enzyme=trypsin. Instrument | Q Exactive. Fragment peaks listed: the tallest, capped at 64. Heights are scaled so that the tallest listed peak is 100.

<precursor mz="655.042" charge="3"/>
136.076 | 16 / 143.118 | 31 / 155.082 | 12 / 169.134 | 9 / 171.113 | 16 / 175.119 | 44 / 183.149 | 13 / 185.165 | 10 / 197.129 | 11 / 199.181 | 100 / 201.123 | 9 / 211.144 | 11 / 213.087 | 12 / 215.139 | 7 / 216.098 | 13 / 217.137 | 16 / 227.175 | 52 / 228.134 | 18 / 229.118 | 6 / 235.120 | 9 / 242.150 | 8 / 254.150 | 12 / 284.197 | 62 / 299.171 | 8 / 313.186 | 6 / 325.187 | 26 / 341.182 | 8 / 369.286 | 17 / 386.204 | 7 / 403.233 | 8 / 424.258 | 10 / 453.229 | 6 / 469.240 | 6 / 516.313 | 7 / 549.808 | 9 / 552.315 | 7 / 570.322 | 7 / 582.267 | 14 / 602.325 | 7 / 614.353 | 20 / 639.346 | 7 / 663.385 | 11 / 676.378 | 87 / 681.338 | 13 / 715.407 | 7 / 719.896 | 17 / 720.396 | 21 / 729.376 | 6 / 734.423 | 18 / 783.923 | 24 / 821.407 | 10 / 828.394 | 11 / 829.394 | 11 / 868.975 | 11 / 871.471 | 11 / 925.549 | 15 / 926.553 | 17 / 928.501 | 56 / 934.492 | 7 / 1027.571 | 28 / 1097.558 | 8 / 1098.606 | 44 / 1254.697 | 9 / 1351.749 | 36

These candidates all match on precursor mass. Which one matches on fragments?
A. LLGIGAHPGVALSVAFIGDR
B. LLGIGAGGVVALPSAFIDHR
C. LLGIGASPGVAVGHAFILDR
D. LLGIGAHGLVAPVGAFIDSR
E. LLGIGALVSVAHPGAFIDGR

Answer C: LLGIGASPGVAVGHAFILDR.

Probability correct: 0.99
Fragment annotation: y1 175.119; y3 403.233; y4 516.313; y5 663.385; y6 734.423; y7 871.471; y8 928.501; y9 1027.571; y10 1098.606; y10++ 549.808; y12 1254.697; y13 1351.749; y13++ 676.378; y14++ 719.896; y16++ 783.923; y18++ 868.975; b2 227.175; b3 284.197; y3-NH3 386.204; b16-H2O++ 715.407; a2 199.181; internal LG-CO 143.118; internal PG 155.082; internal LG 171.113; internal LD-CO 201.123; internal GAS 216.098; internal GIG 228.134; internal LD 229.118; internal IGA 242.150; internal PGV 254.150; internal GIGA 299.171; internal PGVA 325.187; internal SPGV 341.182; internal PGVAV 424.258; y14++ iso1 720.396